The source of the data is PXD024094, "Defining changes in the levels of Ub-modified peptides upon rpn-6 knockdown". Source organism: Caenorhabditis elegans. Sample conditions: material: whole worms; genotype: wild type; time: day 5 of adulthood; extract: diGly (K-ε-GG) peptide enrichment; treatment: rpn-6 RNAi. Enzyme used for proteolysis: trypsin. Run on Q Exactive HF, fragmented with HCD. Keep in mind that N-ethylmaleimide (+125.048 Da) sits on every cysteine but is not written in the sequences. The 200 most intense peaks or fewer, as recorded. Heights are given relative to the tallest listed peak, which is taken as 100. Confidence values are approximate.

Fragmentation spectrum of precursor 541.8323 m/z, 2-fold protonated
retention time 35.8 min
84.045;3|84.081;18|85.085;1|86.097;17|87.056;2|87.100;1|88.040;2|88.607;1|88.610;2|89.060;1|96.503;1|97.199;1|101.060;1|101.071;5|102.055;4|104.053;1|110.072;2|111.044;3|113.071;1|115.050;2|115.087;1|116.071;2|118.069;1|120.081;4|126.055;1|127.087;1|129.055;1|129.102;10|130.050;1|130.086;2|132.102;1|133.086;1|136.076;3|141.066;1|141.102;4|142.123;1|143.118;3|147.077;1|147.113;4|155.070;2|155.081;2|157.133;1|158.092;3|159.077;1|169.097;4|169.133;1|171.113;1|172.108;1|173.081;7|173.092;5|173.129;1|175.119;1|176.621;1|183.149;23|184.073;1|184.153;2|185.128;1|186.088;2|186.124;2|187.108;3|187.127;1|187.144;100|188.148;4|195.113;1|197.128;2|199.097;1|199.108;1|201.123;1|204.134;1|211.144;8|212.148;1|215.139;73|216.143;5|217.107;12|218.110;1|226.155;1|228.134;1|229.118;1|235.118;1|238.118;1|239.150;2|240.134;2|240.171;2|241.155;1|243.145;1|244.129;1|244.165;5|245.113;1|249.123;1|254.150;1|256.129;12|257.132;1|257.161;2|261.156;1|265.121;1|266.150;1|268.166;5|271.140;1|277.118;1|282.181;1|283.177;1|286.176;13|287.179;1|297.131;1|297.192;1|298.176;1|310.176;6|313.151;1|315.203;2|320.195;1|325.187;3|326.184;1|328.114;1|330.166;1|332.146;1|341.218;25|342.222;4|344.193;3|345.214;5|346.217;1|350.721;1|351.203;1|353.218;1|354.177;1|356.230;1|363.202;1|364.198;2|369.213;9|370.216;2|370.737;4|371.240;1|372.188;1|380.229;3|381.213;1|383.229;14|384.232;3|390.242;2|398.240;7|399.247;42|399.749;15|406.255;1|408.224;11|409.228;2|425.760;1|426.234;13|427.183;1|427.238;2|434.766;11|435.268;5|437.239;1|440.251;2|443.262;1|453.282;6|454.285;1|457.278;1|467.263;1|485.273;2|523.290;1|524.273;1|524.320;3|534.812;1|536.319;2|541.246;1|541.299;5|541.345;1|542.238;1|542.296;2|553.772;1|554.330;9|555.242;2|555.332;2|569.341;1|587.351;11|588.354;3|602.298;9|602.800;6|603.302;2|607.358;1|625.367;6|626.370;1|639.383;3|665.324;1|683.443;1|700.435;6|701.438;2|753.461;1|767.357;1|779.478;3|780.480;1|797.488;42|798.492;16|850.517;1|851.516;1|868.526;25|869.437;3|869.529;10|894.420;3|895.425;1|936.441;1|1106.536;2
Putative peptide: TLAPIK(gg)TPK (confident, 99%)
PTMs: a diglycine remnant of ubiquitin on K6; Elemental formula: C49H87N13O14; Calculated monoisotopic mass: 1081.6495 Da; Bond coverage: 7 of 8; Protein: TOM1-like protein 2 (tmyb-1, Q95QX5); Location: 186-194; Precursor neutral mass: 1081.650 Da; Cleavage: one end was not made by the enzyme; Residues whose order the peaks leave open: T1-L2
Peak assignments: imm(K-NH3) at 84.081, imm(K-NH3) M+1 at 85.085, imm(L/I) at 86.097, imm(L/I) M+1 at 87.100, y1-H2O at 129.102, y1-NH3 at 130.086, int AP-CO at 141.102, y1 at 147.113, int LA-CO at 157.133, int AP at 169.097, int TP-CO at 171.113, int PI-CO at 183.149, int PI-CO M+1 at 184.153, int LA at 185.128, a2 at 187.144, a2 M+1 at 188.148, b2-H2O at 197.128, int TP at 199.108, int PI at 211.144, int PI M+1 at 212.148, b2 at 215.139, b2 M+1 at 216.143, y2-H2O at 226.155, y2 at 244.165, b3-H2O at 268.166, int LAP at 282.181, b3 at 286.176, b3 M+1 at 287.179, int K(gg)T-H2O at 326.184, int K(gg)T at 344.193, y3 at 345.214, y3 M+1 at 346.217, y5++ at 350.721, int IK(gg) at 356.230, b4 at 383.229, b4 M+1 at 384.232, y6-H2O++ at 390.242, y6++ at 399.247, y6++ M+1 at 399.749, y7-H2O++ at 425.760, y7++ at 434.766, y7++ M+1 at 435.268, int PIK(gg) at 453.282, int PIK(gg) M+1 at 454.285, int IK(gg)T at 457.278, int APIK(gg) at 524.320, int PIK(gg)T at 554.330, int PIK(gg)T M+1 at 555.332, y4-H2O at 569.341, y4 at 587.351, y4 M+1 at 588.354, y5 at 700.435, y5 M+1 at 701.438, y6-H2O at 779.478, y6-H2O M+1 at 780.480, y6 at 797.488, y6 M+1 at 798.492, y7-H2O at 850.517, y7-H2O M+1 at 851.516, y7 at 868.526, y7 M+1 at 869.529